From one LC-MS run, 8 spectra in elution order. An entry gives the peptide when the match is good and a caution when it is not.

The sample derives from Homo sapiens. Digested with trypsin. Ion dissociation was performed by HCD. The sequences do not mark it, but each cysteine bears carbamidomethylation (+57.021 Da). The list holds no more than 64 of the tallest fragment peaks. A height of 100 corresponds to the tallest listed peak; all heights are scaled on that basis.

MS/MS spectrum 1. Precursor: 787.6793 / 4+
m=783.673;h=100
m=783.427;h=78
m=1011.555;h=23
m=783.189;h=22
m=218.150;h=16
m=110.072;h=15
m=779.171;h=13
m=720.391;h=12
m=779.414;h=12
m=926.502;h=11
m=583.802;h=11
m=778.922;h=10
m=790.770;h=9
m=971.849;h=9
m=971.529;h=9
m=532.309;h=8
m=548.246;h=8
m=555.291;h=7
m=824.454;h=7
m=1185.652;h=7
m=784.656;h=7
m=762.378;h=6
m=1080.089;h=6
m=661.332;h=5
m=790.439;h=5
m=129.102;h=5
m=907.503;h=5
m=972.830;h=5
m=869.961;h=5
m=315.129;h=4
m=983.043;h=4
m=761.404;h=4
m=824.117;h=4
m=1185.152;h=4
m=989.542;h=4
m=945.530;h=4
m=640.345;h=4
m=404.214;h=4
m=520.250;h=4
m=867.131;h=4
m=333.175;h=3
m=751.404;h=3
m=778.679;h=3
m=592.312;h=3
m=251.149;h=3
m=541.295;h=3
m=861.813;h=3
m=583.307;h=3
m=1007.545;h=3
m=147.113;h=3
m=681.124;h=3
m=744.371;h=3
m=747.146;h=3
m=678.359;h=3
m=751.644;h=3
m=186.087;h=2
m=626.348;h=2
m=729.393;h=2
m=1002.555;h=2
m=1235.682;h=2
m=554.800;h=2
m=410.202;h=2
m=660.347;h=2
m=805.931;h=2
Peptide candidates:
- QGELHLTPLHGILQLRPSFSYLDKADAK (very strong)
Elemental formula: C143H227N39O41; Neutral mass: 3146.688 Da
Peaks accounted for:
147.113	y1
218.150	y2
333.175	y3
404.214	y4
532.309	y5
805.931	y14 2+
869.961	y15 2+
926.502	y16 2+
983.043	y17 2+
1011.555	y18 2+
1080.089	y19 2+
720.391	y19 3+
1185.152	y21 2+
790.439	y21 3+
1235.682	y22 2+
824.117	y22 3+
861.813	y23 3+
907.503	y24 3+
186.087	b2
315.129	b3
678.359	b6
989.542	b9
592.312	b11 2+
129.102	y1-H2O
1002.555	y18-H2O 2+
410.202	b4-H2O
548.246	b5-NH3
660.347	b6-H2O
661.332	b6-NH3
762.378	b7-NH3
971.529	b9-H2O
554.800	b10-H2O 2+
555.291	b10-NH3 2+
583.307	b11-H2O 2+
583.802	b11-NH3 2+
640.345	b12-NH3 2+
783.427	precursor-NH3 4+
251.149	LH internal
110.072	Imm-H
783.673	precursor-NH3 4+ isotope
790.770	y21 3+ isotope
824.454	y22 3+ isotope
1185.652	y21 2+ isotope

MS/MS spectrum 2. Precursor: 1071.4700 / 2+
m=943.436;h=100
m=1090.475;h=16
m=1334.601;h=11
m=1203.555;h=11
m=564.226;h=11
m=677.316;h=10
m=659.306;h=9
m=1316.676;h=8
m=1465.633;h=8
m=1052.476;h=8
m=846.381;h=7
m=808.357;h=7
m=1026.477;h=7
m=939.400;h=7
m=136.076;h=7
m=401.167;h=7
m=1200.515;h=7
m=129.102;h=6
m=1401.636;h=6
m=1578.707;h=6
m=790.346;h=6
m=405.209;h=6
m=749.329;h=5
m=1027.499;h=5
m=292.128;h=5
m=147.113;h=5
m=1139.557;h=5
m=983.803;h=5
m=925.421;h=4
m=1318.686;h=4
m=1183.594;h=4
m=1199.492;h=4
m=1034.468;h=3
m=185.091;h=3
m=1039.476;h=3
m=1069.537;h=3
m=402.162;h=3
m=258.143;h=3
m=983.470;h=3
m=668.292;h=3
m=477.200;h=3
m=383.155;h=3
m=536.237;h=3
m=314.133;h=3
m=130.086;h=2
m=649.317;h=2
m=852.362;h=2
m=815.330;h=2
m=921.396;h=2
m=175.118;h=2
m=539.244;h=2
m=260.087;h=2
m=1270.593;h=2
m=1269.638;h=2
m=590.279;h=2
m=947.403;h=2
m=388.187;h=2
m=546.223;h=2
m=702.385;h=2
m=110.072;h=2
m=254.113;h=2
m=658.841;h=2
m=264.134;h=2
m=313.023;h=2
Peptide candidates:
- SPSEYLMMLM(+15.99)PPSQEEEK (strong)
Elemental formula: C91H144N20O33S3; Neutral mass: 2140.925 Da
Peaks accounted for:
147.113	y1
749.329	y6
846.381	y7
943.436	y8
1090.475	y9
1203.555	y10
1334.601	y11
1465.633	y12
1578.707	y13
185.091	b2
401.167	b4
564.226	b5
677.316	b6
808.357	b7
939.400	b8
1052.476	b9
129.102	y1-H2O
130.086	y1-NH3
258.143	y2-H2O
925.421	y8-H2O
1026.477	y9-CH4SO
1139.557	y10-CH4SO
1270.593	y11-CH4SO
1401.636	y12-CH4SO
254.113	b3-H2O
383.155	b4-H2O
546.223	b5-H2O
659.306	b6-H2O
790.346	b7-H2O
1034.468	b9-H2O
536.237	a5
649.317	a6
1039.476	precursor-CH4SO 2+
314.133	PSE internal
477.200	PSEY internal
539.244	PPSQE internal
590.279	PSEYL internal
668.292	PPSQEE internal
136.076	Imm-Y

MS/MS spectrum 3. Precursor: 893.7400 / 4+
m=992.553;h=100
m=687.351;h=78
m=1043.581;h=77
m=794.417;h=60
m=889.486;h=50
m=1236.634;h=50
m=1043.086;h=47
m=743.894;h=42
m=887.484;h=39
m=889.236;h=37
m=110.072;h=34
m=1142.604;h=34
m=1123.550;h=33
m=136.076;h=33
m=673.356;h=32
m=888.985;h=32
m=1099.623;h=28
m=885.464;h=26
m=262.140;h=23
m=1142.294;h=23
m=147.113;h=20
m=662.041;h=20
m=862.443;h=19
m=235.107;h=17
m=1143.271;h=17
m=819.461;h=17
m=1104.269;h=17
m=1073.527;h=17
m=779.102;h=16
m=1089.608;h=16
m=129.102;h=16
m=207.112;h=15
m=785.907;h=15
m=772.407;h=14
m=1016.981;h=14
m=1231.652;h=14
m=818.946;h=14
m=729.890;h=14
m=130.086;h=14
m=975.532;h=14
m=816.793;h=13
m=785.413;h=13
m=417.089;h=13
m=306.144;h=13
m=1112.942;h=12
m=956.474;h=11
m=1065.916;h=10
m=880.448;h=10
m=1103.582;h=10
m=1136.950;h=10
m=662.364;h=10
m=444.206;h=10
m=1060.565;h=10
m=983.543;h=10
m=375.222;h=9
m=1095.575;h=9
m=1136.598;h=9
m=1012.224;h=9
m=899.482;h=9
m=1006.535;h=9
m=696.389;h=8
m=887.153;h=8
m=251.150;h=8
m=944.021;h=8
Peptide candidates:
- YAAALYRQGELHLTPLHGILQLRPSFSYLDK with an M+1 precursor (strong)
Elemental formula: C166H256N44O44; Neutral mass: 3570.931 Da (M+1 peak)
Peaks accounted for:
147.113	y1
262.140	y2
375.222	y3
956.474	y8
818.946	y14 2+
887.484	y15 2+
944.021	y16 2+
992.553	y17 2+
662.041	y17 3+
1043.086	y18 2+
1099.623	y19 2+
779.102	y20 3+
816.793	y21 3+
1112.942	y29 3+
235.107	b2
306.144	b3
1123.550	b10
1236.634	b11
687.351	b12 2+
743.894	b13 2+
794.417	b14 2+
899.482	b16 2+
129.102	y1-H2O
130.086	y1-NH3
983.543	y17-H2O 2+
785.413	b14-H2O 2+
785.907	b14-NH3 2+
207.112	a2
888.985	precursor-H2O 4+
889.236	precursor-NH3 4+
251.150	LH internal
110.072	Imm-H
136.076	Imm-Y
889.486	precursor-NH3 4+ isotope
1043.581	y18 2+ isotope

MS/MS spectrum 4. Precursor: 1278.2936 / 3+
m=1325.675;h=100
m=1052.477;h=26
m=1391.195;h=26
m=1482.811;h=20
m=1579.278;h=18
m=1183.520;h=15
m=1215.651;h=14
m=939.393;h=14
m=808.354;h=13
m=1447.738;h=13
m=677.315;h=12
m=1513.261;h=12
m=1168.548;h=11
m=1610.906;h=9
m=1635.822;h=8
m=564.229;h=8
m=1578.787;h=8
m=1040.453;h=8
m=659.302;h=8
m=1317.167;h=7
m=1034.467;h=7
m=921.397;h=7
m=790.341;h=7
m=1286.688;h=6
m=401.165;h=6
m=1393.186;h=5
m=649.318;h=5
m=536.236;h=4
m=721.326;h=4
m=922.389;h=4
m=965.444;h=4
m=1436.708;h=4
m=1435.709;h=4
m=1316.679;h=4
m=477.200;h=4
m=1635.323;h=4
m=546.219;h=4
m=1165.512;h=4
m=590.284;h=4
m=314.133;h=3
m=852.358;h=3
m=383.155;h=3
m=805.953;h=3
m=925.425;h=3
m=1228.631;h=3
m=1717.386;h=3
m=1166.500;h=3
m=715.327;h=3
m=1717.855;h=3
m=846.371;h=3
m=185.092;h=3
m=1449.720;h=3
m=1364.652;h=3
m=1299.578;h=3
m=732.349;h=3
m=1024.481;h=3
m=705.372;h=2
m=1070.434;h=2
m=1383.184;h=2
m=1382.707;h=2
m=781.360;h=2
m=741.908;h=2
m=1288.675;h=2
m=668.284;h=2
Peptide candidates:
- SPSEYLMMLMPPSQEEEKDKPVAPSNVLSMAQLR (strong)
Elemental formula: C165H270N42O54S4; Neutral mass: 3831.859 Da
Peaks accounted for:
705.372	y6
1215.651	y11
1286.688	y12
1482.811	y14
741.908	y14 2+
1610.906	y15
805.953	y15 2+
1228.631	y22 2+
1325.675	y24 2+
1391.195	y25 2+
1447.738	y26 2+
1513.261	y27 2+
1578.787	y28 2+
1635.323	y29 2+
185.092	b2
401.165	b4
564.229	b5
677.315	b6
808.354	b7
939.393	b8
1052.477	b9
1183.520	b10
1316.679	y24-H2O 2+
1317.167	y24-NH3 2+
383.155	b4-H2O
546.219	b5-H2O
659.302	b6-H2O
790.341	b7-H2O
1034.467	b9-H2O
1165.512	b10-H2O
536.236	a5
649.318	a6
1024.481	a9
314.133	PSE internal
477.200	PSEY internal
590.284	PSEYL internal
668.284	PPSQEE internal
721.326	PSEYLM internal
1579.278	y28 2+ isotope
1635.822	y29 2+ isotope

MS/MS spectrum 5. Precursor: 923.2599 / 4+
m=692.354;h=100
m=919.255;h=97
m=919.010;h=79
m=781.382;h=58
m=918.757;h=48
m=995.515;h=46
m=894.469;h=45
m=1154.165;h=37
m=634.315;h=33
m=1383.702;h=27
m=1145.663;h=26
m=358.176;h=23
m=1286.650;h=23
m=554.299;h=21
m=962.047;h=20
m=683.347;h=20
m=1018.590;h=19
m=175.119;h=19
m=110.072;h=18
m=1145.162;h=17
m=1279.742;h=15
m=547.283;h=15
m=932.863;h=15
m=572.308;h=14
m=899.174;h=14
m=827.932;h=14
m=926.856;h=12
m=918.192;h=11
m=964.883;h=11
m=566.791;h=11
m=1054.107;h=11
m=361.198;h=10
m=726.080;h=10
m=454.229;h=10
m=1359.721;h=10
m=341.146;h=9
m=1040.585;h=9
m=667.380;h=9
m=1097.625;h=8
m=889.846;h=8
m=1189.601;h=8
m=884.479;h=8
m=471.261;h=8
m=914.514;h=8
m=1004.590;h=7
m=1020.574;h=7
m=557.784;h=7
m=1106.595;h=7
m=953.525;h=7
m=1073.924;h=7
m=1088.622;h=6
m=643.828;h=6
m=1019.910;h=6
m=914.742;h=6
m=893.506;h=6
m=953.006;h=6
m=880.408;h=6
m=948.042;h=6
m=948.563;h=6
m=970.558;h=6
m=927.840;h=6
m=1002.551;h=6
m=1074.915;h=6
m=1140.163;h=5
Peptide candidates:
- (-17.03)-QFVLTLSELKRLFNLHLASLPPGHTLFSGISDR (very strong)
Elemental formula: C171H269N45O46; Neutral mass: 3689.010 Da
Peaks accounted for:
175.119	y1
547.283	y5
634.315	y6
781.382	y7
894.469	y8
995.515	y9
566.791	y10 2+
1189.601	y11
1286.650	y12
643.828	y12 2+
1383.702	y13
692.354	y13 2+
827.932	y16 2+
884.479	y17 2+
953.006	y18 2+
1002.551	y27 3+
1073.924	y29 3+
358.176	b3
471.261	b4
572.308	b5
962.047	b16 2+
1018.590	b17 2+
1054.107	b18 2+
1097.625	b19 2+
1154.165	b20 2+
899.174	b24 3+
932.863	b25 3+
970.558	b26 3+
557.784	y10-H2O 2+
683.347	y13-H2O 2+
341.146	b3-NH3
554.299	b5-H2O
667.380	b6-H2O
953.525	b16-NH3 2+
1088.622	b19-H2O 2+
1145.162	b20-H2O 2+
918.757	precursor-H2O 4+
919.010	precursor-NH3 4+
110.072	Imm-H
919.255	precursor-NH3 4+ isotope
1145.663	b20-H2O 2+ isotope

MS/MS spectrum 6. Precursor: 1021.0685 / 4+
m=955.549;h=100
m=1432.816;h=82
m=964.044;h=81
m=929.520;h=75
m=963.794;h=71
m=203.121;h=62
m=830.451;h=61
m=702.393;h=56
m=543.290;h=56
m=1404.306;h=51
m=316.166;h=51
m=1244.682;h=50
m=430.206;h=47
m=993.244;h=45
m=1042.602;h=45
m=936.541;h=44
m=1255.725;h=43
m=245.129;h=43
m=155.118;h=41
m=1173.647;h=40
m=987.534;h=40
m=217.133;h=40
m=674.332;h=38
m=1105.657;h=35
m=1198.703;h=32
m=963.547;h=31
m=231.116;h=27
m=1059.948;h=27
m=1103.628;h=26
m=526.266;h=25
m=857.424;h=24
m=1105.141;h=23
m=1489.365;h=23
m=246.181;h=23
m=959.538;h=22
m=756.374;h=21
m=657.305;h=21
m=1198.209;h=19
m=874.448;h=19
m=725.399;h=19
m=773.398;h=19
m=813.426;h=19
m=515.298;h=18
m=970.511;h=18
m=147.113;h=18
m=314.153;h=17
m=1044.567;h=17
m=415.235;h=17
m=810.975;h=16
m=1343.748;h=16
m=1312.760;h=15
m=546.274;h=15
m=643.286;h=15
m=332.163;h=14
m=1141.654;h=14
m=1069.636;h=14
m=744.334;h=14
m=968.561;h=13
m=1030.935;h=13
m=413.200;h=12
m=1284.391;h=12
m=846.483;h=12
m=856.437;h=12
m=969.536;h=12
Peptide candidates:
- VMPFANLMSLLGPSIDSVAVLRGIQKVAMLVQGNWVVK (very strong)
Elemental formula: C186H310N48O48S3; Neutral mass: 4080.245 Da
Peaks accounted for:
147.113	y1
246.181	y2
702.393	y6
830.451	y7
929.520	y8
1042.602	y9
1173.647	y10
1244.682	y11
1343.748	y12
963.547	y17 2+
1069.636	y19 2+
1105.141	y20 2+
1198.209	y22 2+
1255.725	y23 2+
1404.306	y26 2+
936.541	y26 3+
1432.816	y27 2+
955.549	y27 3+
1489.365	y28 2+
993.244	y28 3+
1030.935	y29 3+
1059.948	y30 3+
1103.628	y31 3+
1284.391	y36 3+
231.116	b2
546.274	b5
773.398	b7
813.426	y7-NH3
643.286	b6-NH3
756.374	b7-NH3
203.121	a2
217.133	PF-CO internal
245.129	PF internal
314.153	LMS-H2O internal
316.166	PFA internal
332.163	LMS internal
413.200	PSID internal
415.235	VAML internal
430.206	PFAN internal
543.290	PFANL internal
674.332	PFANLM internal
1198.703	y22 2+ isotope

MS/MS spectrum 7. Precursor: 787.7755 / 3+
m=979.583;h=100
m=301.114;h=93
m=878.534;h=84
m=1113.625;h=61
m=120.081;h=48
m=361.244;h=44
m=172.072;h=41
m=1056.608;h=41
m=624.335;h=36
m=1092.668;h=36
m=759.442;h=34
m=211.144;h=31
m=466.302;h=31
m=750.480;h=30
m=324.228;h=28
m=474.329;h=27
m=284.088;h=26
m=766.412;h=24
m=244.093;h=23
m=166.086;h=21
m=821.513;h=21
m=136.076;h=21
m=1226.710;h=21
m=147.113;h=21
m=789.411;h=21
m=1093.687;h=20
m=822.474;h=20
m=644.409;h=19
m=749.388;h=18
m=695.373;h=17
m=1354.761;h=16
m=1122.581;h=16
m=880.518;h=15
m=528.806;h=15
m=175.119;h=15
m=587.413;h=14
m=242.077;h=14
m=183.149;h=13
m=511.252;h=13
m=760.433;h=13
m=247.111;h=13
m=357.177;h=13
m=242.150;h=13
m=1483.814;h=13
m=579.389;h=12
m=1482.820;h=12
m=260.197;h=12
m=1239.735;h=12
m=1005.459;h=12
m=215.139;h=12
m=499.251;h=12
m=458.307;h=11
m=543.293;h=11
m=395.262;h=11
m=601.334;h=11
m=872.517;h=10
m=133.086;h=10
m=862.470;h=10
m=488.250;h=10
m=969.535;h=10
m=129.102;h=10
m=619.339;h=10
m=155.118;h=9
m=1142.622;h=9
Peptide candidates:
- NGEPLIAAIQDFLTGAYLLTLK (very strong)
Elemental formula: C110H177N25O32; Neutral mass: 2360.305 Da
Peaks accounted for:
147.113	y1
260.197	y2
361.244	y3
474.329	y4
587.413	y5
750.480	y6
821.513	y7
878.534	y8
979.583	y9
1092.668	y10
1239.735	y11
1354.761	y12
1482.820	y13
172.072	b2
301.114	b3
511.252	b5
624.335	b6
695.373	b7
766.412	b8
1122.581	b11
129.102	y1-H2O
284.088	b3-NH3
749.388	b8-NH3
862.470	b9-NH3
183.149	PL-CO internal
211.144	PL internal
215.139	LT internal
242.150	IQ internal
244.093	QD internal
324.228	PLI internal
357.177	IQD internal
395.262	PLIA internal
466.302	PLIAA internal
579.389	PLIAAI internal
120.081	Imm-F
136.076	Imm-Y
1483.814	y13 isotope

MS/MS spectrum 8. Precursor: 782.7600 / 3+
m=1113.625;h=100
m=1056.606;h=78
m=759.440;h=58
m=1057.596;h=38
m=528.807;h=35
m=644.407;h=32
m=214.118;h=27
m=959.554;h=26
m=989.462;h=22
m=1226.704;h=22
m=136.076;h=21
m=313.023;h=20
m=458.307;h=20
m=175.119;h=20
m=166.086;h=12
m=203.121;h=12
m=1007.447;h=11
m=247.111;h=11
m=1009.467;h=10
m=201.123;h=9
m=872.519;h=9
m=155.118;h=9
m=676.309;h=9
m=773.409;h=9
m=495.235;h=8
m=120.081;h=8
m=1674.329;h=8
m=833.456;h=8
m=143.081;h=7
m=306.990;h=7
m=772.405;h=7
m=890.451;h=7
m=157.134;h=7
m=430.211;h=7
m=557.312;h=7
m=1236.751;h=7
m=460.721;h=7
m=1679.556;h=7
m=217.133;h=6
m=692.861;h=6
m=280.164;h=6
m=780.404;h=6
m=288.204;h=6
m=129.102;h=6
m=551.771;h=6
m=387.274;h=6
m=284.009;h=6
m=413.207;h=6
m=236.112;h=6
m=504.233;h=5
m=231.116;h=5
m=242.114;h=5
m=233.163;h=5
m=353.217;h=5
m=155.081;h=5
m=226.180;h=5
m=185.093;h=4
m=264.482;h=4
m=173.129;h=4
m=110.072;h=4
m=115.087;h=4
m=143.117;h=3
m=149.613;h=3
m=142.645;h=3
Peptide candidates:
- VMPFANLM(+15.99)SLLGPSIDSVAVLR (weak)
- VM(+15.99)PFANLMSLLGPSIDSVAVLR (very weak)
Neutral mass: 2345.258 Da
Peaks accounted for (top candidate):
175.119	y1
288.204	y2
387.274	y3
458.307	y4
644.407	y6
759.440	y7
872.519	y8
959.554	y9
1056.606	y10
528.807	y10 2+
1113.625	y11
557.312	y11 2+
1226.704	y12
231.116	b2
773.409	b7
989.462	b9-H2O
203.121	a2
155.081	GP internal
173.129	SL-CO internal
185.093	PS internal
201.123	SL internal
242.114	GPS internal
430.211	PFAN internal
120.081	Imm-F